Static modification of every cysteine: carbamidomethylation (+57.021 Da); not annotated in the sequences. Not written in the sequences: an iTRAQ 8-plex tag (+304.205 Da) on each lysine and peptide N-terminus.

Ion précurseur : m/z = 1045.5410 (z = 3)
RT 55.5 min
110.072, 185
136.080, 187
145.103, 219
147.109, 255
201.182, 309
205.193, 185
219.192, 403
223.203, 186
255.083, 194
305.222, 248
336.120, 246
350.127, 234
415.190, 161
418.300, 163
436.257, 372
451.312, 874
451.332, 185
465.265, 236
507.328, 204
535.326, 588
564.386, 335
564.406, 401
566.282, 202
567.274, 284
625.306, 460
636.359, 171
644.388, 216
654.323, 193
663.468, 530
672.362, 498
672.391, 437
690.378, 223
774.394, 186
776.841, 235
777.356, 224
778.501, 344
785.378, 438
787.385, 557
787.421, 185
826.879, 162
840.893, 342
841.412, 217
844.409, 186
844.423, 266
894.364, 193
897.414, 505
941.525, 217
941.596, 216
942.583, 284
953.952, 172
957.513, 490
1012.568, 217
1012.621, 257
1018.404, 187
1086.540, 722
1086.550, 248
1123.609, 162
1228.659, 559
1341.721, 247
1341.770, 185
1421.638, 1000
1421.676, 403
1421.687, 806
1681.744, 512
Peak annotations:
451.31 → y1
564.41 → y2
663.47 → y3
778.50 → y4
1228.66 → y8
1341.77 → y9
436.26 → b1
535.33 → b2
672.39 → b3
787.42 → b4
844.42 → b5
957.51 → b6
1086.55 → b7
625.31 → b8(2+)
1421.68 → b10
840.89 → b12(2+)
897.41 → b13(2+)
1123.61 → y7-H2O
507.33 → a2
644.39 → a3
336.12 → int YGD
110.07 → imm H
Interpretation: MVHN(deam)GIEYGDMQLISEAYDVLK
Confidence in the match: 98%
Not ruled out: n/a
Modifications: deamidation on N4 | Theoretical neutral mass: 3133.5925 Da | Matched intensity: 40% | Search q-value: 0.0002

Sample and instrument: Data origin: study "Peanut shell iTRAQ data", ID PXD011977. Biological source: Arachis hypogaea. The sample: run type: fraction series; material: shell; extract: high-pH reversed-phase peptide fraction; itraq channels: mixed treatment conditions. Digest: trypsin. Instrument for these spectra: TripleTOF 5600.